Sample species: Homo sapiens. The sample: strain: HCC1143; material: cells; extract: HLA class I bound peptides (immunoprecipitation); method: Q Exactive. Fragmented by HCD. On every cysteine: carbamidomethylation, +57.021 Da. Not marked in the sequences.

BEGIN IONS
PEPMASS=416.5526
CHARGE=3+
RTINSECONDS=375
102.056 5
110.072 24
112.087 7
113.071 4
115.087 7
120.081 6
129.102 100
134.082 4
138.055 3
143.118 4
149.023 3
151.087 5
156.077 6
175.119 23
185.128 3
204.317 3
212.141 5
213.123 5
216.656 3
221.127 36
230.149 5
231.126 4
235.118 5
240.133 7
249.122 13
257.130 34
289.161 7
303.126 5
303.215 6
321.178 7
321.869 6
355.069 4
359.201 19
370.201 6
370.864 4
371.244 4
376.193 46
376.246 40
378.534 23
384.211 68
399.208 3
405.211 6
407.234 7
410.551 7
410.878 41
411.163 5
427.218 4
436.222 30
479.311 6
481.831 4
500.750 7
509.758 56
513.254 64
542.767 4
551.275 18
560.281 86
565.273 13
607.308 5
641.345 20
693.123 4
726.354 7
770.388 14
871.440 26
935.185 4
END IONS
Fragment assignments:
| m/z | ion |
|---|---|
| 175.119 | y1 +R |
| 289.161 | y2 +N |
| 376.193 | y3 +S |
| 513.254 | y4 +H |
| 257.130 | y4^2+ |
| 641.345 | y5 +K |
| 321.178 | y5^2+ |
| 770.388 | y6 +E |
| 871.440 | y7 +T |
| 436.222 | y7^2+ |
| 509.758 | y8^2+ +F |
| 560.281 | y9^2+ +T |
| 230.149 | b2 +KT |
| 607.308 | b5 +FTE |
| 427.218 | y7-18^2+ |
| 500.750 | y8-18^2+ |
| 551.275 | y9-18^2+ |
| 212.141 | b2-18 |
| 213.123 | b2-17 |
| 231.126 | b4-17^2+ |
| 410.551 | parent-18^3+ |
| 410.878 | parent-17^3+ |
| 221.127 | internal TF-28 |
| 249.122 | internal TF |
| 102.056 | immonium E |
| 110.072 | immonium H |
| 112.087 | immonium R-17 |
| 120.081 | immonium F |
Leading candidate: KTFTEKHSNR
Reliability: high, 99%
Calculated monoisotopic mass: 1246.6418 Da; Matched intensity: 60%; Source protein: Transcription elongation factor A N-terminal and central domain-containing protein 2 (TCEANC2, Q96MN5); Protein positions: 108-117; Protein's organism: Homo sapiens; Neutral mass: 1246.636 Da